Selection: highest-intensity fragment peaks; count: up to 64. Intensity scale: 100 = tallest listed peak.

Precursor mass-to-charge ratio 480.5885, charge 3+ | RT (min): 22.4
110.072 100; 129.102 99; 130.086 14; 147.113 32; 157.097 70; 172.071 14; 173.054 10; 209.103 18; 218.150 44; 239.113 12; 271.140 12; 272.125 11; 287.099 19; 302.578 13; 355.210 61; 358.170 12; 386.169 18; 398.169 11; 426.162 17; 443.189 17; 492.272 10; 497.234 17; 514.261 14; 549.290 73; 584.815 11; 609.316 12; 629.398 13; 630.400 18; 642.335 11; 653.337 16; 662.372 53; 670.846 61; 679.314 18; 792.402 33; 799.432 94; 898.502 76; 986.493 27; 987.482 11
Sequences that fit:
1. VGDGNVVHLGHHAK (prob. 0.99)
Modified residues: none
Chemical formula: C62H98N22O18
Monoisotopic mass: 1438.7429 Da
Explained intensity: 81%
Bonds covered: 12 of 13
Stretches of unproven order: G4-N5
Matched peaks:
110.07  Imm-H
129.10  a2
130.09  y1-NH3
147.11  y1
157.10  b2
172.07  int. GN
173.05  int. GD
209.10  int. HA
218.15  y2
271.14  int. GNV
272.13  b3
287.10  int. DGN
355.21  y3
386.17  int. DGNV
426.16  b5-NH3
443.19  b5
492.27  y4
549.29  y5
584.82  y11^2
642.34  y12^2
662.37  y6
670.85  y13^2
799.43  y7
898.50  y8

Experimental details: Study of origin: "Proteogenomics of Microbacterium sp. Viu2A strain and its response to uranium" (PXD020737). Source organism: Microbacterium sp. Proteins separated briefly by SDS-PAGE, excised as polyacrylamide bands, trypsin-digested; peptides analysed by nanoLC-MS/MS on a Q Exactive HF with a 180-min gradient. Sample details: strain: Viu2A. Proteins were digested with trypsin. Instrument used: Q Exactive HF.